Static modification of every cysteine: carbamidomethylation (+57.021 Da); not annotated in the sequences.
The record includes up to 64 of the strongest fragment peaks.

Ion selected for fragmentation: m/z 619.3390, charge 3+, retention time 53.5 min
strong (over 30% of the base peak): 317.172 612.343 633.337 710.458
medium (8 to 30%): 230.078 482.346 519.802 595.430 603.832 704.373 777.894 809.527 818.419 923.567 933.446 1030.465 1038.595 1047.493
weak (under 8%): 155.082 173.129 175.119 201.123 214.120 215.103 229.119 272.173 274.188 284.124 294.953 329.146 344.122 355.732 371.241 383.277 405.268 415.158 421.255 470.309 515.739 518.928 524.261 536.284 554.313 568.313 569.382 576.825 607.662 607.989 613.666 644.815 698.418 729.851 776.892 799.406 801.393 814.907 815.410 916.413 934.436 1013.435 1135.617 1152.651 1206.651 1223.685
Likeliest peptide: RILVLDVNDNAPDFVR (99%)
Modifications: none
Monoisotopic mass: 1854.9952 Da
Bonds covered: 13 of 15
Measured neutral mass: 1854.995 Da
Order not shown by the fragments: R1-L3
Assigned peaks:
175.119 → y1
201.123 → internal-LD-CO
214.120 → internal-VN
215.103 → internal-DV
229.119 → internal-LD
230.078 → internal-ND
274.188 → y2
284.124 → internal-APD
317.172 → y5++
329.146 → internal-DVN
344.122 → internal-NDN
355.732 → b6++
383.277 → b3
405.268 → b7++
415.158 → internal-NDNA
421.255 → y3
482.346 → b4
515.739 → y9-NH3++
519.802 → b9++
536.284 → y4
568.313 → b10-NH3++
576.825 → b10++
595.430 → b5
603.832 → b11-NH3++
612.343 → b11++
613.666 → p-NH3+++
633.337 → y5
704.373 → y6
710.458 → b6
801.393 → y7-NH3
809.527 → b7
818.419 → y7
916.413 → y8-NH3
923.567 → b8
933.446 → y8
1030.465 → y9-NH3
1038.595 → b9
1047.493 → y9
1135.617 → b10-NH3
1152.651 → b10
1206.651 → b11-NH3
1223.685 → b11

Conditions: The sample was obtained from Homo sapiens. Acquired with HCD fragmentation.